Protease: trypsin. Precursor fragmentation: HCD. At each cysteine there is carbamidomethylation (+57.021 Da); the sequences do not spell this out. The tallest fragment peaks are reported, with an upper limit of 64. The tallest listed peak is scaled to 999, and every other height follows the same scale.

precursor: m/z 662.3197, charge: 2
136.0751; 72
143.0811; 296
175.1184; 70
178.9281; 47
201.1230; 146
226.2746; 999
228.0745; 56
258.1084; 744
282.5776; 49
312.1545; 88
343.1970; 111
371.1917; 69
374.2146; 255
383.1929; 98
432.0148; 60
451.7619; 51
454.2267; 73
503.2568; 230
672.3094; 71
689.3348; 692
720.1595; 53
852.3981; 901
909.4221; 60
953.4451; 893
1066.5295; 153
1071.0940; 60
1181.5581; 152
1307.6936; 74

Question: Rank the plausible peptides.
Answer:
- AADLTYWEGAAR [99%]

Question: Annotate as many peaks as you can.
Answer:
imm Y	136.08
b(2)	143.08
y(1)	175.12
b(3)	258.11
a(4)	343.20
b(4)	371.19
y(4)	374.21
b(5)-H2O	454.23
y(5)	503.26
y(6)-NH3	672.31
y(6)	689.33
y(7)	852.40
y(8)	953.45
y(9)	1066.53
y(10)	1181.56

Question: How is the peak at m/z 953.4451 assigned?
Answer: The peak at m/z 953.4451 comes from y(8), that is, the last 8 residues (TYWEGAAR), charge 1+.

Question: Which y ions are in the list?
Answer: y1, y4, y5, y6, y7, y8, y9 and y10.